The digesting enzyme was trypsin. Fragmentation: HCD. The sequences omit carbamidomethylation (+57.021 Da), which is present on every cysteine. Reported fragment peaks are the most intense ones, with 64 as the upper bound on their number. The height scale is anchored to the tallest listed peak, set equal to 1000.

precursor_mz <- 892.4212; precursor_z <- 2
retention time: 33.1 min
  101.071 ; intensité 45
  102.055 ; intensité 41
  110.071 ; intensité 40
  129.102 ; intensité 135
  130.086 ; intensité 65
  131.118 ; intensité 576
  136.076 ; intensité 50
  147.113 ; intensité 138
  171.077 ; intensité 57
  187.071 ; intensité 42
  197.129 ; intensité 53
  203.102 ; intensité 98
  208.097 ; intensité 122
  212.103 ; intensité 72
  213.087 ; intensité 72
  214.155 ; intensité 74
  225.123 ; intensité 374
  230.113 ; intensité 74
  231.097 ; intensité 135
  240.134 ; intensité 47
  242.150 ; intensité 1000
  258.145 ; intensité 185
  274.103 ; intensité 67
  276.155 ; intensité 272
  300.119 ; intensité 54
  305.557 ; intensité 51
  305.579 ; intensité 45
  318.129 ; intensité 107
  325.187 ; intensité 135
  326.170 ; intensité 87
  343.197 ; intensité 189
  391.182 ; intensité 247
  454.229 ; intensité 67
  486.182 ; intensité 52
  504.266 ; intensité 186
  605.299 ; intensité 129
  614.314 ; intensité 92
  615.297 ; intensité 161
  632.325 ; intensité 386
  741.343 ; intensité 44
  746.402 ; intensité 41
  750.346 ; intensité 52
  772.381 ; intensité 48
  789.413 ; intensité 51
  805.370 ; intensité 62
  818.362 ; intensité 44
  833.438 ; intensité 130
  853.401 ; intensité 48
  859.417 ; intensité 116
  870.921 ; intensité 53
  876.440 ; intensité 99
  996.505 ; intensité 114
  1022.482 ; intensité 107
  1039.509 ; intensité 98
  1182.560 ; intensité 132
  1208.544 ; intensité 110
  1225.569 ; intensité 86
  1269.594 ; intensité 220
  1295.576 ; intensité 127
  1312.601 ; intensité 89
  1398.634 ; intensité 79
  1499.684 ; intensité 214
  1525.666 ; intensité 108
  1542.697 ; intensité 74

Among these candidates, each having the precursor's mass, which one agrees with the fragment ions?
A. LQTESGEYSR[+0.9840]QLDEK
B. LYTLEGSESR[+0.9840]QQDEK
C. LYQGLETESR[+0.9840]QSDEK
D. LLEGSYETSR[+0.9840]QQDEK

LQTESGEYSR[+0.9840]QLDEK, listed as A. Matching b and y ions: 13 for A, 3 for B, 3 for C and 3 for D.

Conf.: 90%
Ions assigned:
- y1, 147.113
- y2, 276.155
- y3, 391.182
- y4, 504.266
- y5, 632.325
- y6, 789.413
- y7, 876.440
- y8, 1039.509
- y10, 1225.569
- y11, 1312.601
- y13, 1542.697
- b2, 242.150
- b3, 343.197
- y1-18, 129.102
- y1-17, 130.086
- y2-18, 258.145
- y5-18, 614.314
- y5-17, 615.297
- y6-17, 772.381
- y7-17, 859.417
- y8-17, 1022.482
- y10-17, 1208.544
- y11-17, 1295.576
- y13-17, 1525.666
- b2-17, 225.123
- b3-18, 325.187
- b3-17, 326.170
- b4-18, 454.229
- a2, 214.155
- int. GE, 187.071
- int. TE-28, 203.102
- int. QT-18, 212.103
- int. TE-18, 213.087
- int. QT, 230.113
- int. TE, 231.097
- int. ESG, 274.103
- int. TES-18, 300.119
- int. TES, 318.129
- Q immonium, 101.071
- E immonium, 102.055
- Y immonium, 136.076